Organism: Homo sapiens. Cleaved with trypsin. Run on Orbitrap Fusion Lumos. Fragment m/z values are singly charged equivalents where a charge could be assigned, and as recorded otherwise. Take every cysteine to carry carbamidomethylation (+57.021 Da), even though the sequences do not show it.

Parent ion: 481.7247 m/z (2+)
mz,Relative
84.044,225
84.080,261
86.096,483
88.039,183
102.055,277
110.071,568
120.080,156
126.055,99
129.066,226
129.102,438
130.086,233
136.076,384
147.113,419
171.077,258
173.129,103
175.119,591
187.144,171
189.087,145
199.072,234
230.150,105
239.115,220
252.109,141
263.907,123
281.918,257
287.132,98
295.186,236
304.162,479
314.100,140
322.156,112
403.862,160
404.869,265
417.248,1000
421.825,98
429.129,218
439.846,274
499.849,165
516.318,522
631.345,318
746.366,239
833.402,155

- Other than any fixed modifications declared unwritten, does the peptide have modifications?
  No, nothing to report.

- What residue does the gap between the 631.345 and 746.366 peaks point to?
  That is a gap of 115.021, so it matches aspartate (D) (residue mass 115.027).

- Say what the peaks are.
  m/z 175.12: y1 +R
m/z 304.16: y2 +E
m/z 417.25: y3 +L
m/z 516.32: y4 +V
m/z 631.35: y5 +D
m/z 746.37: y6 +D
m/z 833.40: y7 +S
m/z 287.13: y2-NH3
m/z 199.07: b2-H2O
m/z 314.10: b3-H2O
m/z 429.13: b4-H2O
m/z 102.06: a1
m/z 189.09: a2
m/z 84.04: imm E-H2O
m/z 86.10: imm L/I
m/z 88.04: imm D

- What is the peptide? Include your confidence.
  1. ESDDVLER, probability 0.99

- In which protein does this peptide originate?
  Transcription initiation factor TFIID subunit 5 (TAF5, Q15542), residues 519 to 526.

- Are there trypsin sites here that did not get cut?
  Missed cleavages: none.

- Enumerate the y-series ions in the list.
  y1, y2, y3, y4, y5, y6 and y7.